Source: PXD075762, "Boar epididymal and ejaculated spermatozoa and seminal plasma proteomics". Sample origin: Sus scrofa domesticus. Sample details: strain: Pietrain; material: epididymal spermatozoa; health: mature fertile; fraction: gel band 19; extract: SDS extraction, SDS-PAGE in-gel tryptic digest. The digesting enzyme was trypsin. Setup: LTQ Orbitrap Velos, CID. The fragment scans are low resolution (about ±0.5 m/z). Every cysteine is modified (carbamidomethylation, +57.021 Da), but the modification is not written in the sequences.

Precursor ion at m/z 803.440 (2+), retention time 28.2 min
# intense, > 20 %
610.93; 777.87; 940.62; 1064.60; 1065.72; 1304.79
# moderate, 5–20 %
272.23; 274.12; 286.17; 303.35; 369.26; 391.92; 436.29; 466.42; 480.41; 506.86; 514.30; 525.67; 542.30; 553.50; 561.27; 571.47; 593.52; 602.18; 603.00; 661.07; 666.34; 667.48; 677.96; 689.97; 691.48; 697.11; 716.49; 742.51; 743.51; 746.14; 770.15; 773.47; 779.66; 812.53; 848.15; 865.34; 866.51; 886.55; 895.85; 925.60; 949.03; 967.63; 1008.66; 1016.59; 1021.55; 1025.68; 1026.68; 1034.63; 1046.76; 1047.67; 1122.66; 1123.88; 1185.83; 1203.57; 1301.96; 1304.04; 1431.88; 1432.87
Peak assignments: y2+ +QR 303.35; y3+ +Y 466.42; y4+ +S 553.50; y5+ +L 666.34; y6+ +L 779.66; y7+ +S 866.51; y8+ +T 967.63; y9+ +P 1064.60; y10++ +R 610.93; b4+ 542.30; b8+ 940.62; b12+ 1431.88; y2-NH3+ 286.17; y9-H2O+ 1046.76; b3-NH3+ 369.26; b10-H2O+ 1122.66; a4+ 514.30; y9-H2O+ 13C 1047.67; y9+ 13C 1065.72
Rank 1: KQERPTSLLSYQR
Certainty: very high, 99%
Chemical formula: C69H116N22O22
Share of listed intensity explained: 47%
Cleavages seen: 10 of 12
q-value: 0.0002
Protein: Calicin (CCIN, F1ST87)
Observed mass: 1604.865 Da